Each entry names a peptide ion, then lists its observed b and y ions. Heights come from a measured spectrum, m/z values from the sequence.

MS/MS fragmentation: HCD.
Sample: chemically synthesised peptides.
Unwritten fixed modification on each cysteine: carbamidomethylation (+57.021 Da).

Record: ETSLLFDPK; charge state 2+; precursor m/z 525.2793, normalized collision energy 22
147.1128 (1) = y1,
231.0975 (16) = b2,
244.1656 (74) = y2,
318.1296 (4) = b3,
359.1925 (32) = y3,
366.7182 (3) = y6^2,
410.2342 (9) = y7^2,
431.2137 (5) = b4,
460.7580 (2) = y8^2,
506.2609 (100) = y4,
544.2977 (6) = b5,
619.3450 (100) = y5,
691.3661 (1) = b6,
732.4291 (12) = y6,
806.3931 (6) = b7,
819.4611 (35) = y7,
920.5088 (2) = y8

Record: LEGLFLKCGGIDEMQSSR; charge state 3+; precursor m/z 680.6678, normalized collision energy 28
175.1190 (4) = y1,
243.1339 (37) = b2,
262.1510 (2) = y2,
300.1554 (28) = b3,
304.6447 (2) = y5^2,
349.1830 (11) = y3,
413.2395 (7) = b4,
477.2416 (21) = y4,
560.3079 (5) = b5,
608.2820 (18) = y5,
620.2582 (4) = y11^2,
652.3394 (4) = b12^2,
673.3920 (3) = b6,
684.3057 (24) = y12^2,
716.8607 (1) = b13^2,
737.3246 (17) = y6,
740.8478 (22) = y13^2,
814.3820 (53) = y14^2,
852.3516 (37) = y7,
870.9240 (7) = y15^2,
899.4348 (100) = y16^2,
963.9561 (23) = y17^2,
965.4357 (3) = y8,
1022.4572 (4) = y9,
1075.5604 (11) = b10,
1079.4786 (14) = y10,
1188.6445 (3) = b11,
1239.5093 (17) = y11,
1367.6042 (6) = y12

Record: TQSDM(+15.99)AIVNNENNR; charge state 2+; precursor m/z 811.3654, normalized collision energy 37
175.1190 (9) = y1,
230.1135 (41) = b2,
289.1619 (4) = y2,
403.2048 (16) = y3,
432.1725 (5) = b4,
532.2474 (8) = y4,
646.2903 (14) = y5,
650.2450 (6) = b6,
760.3333 (59) = y6,
859.4017 (100) = y7,
972.4857 (45) = y8,
1043.5228 (37) = y9,
1392.6172 (7) = y12

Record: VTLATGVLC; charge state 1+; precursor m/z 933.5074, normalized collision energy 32
179.0485 (39) = y1,
201.1234 (14) = b2,
292.1326 (100) = y2,
314.2074 (14) = b3,
385.2445 (24) = b4,
391.2010 (5) = y3,
448.2224 (5) = y4,
486.2922 (11) = b5,
543.3137 (68) = b6,
549.2701 (14) = y5,
620.3073 (5) = y6,
642.3821 (34) = b7,
755.4662 (5) = b8

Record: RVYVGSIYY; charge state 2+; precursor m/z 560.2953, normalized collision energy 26
182.0812 (38) = y1,
331.6847 (2) = b6^2,
345.1445 (51) = y2,
388.2267 (3) = b7^2,
419.2401 (2) = b3,
469.7584 (2) = b8^2,
518.3085 (4) = b4,
575.3300 (2) = b5,
662.3621 (19) = b6,
775.4461 (100) = b7,
938.5094 (40) = b8

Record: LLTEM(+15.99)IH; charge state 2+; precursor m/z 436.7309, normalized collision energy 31
156.0768 (88) = y1,
227.1754 (30) = b2,
269.1608 (30) = y2,
416.1962 (20) = y3,
545.2388 (19) = y4,
646.2865 (100) = y5,
759.3705 (16) = y6

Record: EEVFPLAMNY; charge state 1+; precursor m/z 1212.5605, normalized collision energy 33
182.0812 (2) = y1,
259.0925 (100) = b2,
296.1241 (41) = y2,
358.1609 (99) = b3,
427.1646 (16) = y3,
498.2017 (10) = y4,
505.2293 (17) = b4,
602.2820 (15) = b5,
708.3385 (78) = y6,
715.3661 (6) = b6,
786.4033 (11) = b7,
855.4069 (11) = y7,
917.4437 (2) = b8

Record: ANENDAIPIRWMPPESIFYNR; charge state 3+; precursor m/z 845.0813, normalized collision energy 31
175.1190 (15) = y1,
186.0873 (16) = b2,
289.1619 (4) = y2,
315.1299 (7) = b3,
513.2562 (9) = y8^2,
561.7825 (41) = y9^2,
599.2936 (9) = y4,
712.3777 (4) = y5,
728.3210 (3) = b7,
798.3930 (5) = y12^2,
799.4097 (14) = y6,
903.4614 (100) = y14^2,
911.4330 (3) = b16^2,
928.4523 (7) = y7,
960.0035 (17) = y15^2,
995.5220 (25) = y16^2,
1025.5051 (25) = y8,
1053.0355 (16) = y17^2,
1094.5588 (3) = b10,
1110.0570 (20) = y18^2,
1122.5579 (63) = y9,
1174.5782 (7) = y19^2,
1253.5983 (4) = y10,
1411.6787 (11) = b12

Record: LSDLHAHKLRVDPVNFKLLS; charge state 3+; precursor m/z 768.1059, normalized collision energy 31
106.0499 (2) = y1,
110.0706 (11) = imm. H,
201.1234 (8) = b2,
219.1339 (16) = y2,
316.1503 (21) = b3,
332.2180 (1) = y3,
429.2344 (3) = b4,
460.3130 (4) = y4,
566.2933 (21) = b5,
586.3384 (16) = b10^2,
635.8726 (2) = b11^2,
637.3304 (19) = b6,
693.3860 (100) = b12^2,
721.4243 (2) = y6,
741.9124 (4) = b13^2,
774.3893 (7) = b7,
791.4467 (20) = b14^2,
820.4927 (8) = y7,
833.4936 (3) = y14^2,
848.4681 (61) = b15^2,
869.0121 (6) = y15^2,
902.4843 (4) = b8,
917.5455 (11) = y8,
922.0023 (61) = b16^2,
937.5416 (3) = y16^2,
986.0498 (27) = b17^2,
1042.5918 (10) = b18^2,
1051.5970 (2) = y18^2,
1385.7648 (9) = b12

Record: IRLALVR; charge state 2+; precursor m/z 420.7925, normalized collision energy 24
175.1190 (100) = y1,
270.1924 (18) = b2,
274.1874 (4) = y2,
284.2025 (1) = b5^2,
333.7367 (2) = b6^2,
364.2505 (11) = y6^2,
383.2765 (3) = b3,
387.2714 (5) = y3,
454.3136 (7) = b4,
458.3085 (15) = y4,
567.3977 (35) = b5,
571.3926 (63) = y5,
666.4661 (64) = b6

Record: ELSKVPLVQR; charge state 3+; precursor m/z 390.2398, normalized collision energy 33
175.1190 (31) = y1,
201.6266 (2) = y3^2,
243.1339 (1) = b2,
303.1775 (44) = y2,
306.6950 (11) = y5^2,
402.2459 (100) = y3,
515.3300 (38) = y4,
557.3293 (3) = b5,
612.3828 (64) = y5,
711.4512 (8) = y6

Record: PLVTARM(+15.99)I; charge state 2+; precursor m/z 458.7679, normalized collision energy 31
132.1019 (4) = y1,
211.1441 (75) = b2,
279.1373 (2) = y2,
310.2125 (8) = b3,
319.7029 (1) = b6^2,
411.2602 (1) = b4,
435.2384 (2) = y3,
506.2755 (11) = y4,
607.3232 (60) = y5,
706.3916 (100) = y6,
819.4757 (39) = y7